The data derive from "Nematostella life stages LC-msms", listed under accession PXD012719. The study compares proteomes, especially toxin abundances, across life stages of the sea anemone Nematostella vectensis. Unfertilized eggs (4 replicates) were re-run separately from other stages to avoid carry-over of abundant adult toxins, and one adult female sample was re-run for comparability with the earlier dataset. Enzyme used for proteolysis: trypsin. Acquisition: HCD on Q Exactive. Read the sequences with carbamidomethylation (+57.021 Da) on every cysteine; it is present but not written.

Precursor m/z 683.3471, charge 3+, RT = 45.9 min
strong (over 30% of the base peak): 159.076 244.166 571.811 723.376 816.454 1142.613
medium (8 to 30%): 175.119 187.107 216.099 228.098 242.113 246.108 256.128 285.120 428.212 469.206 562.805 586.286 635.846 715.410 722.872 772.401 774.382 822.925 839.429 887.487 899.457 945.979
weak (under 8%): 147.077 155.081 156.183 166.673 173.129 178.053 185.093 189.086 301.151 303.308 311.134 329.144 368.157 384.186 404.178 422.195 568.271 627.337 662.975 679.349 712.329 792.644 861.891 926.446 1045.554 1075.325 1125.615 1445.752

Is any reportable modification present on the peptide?
No, none.

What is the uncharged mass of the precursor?
Evaluating 3 × (m/z − 1.00728) gives 2047.019 Da.

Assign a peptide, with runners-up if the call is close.
1) SASGTTVSSQPGTATGTQGKPK: confident, 99%

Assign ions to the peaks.
PG internal at 155.081, b2 at 159.076, VS internal at 187.107, SQ internal at 216.099, b3-H2O at 228.098, y2 at 244.166, b3 at 246.108, PGT internal at 256.128, b4-H2O at 285.120, QPGT internal at 384.186, b5 at 404.178, PGTAT internal at 428.212, y12-H2O²⁺ at 562.805, y12²⁺ at 571.811, b7-H2O at 586.286, y13-NH3²⁺ at 627.337, y13²⁺ at 635.846, y14²⁺ at 679.349, y7 at 715.410, y15²⁺ at 722.872, y15²⁺ iso1 at 723.376, y16²⁺ at 772.401, y8 at 816.454, y17²⁺ at 822.925, y9 at 887.487, y11 at 1045.554, y12 at 1142.613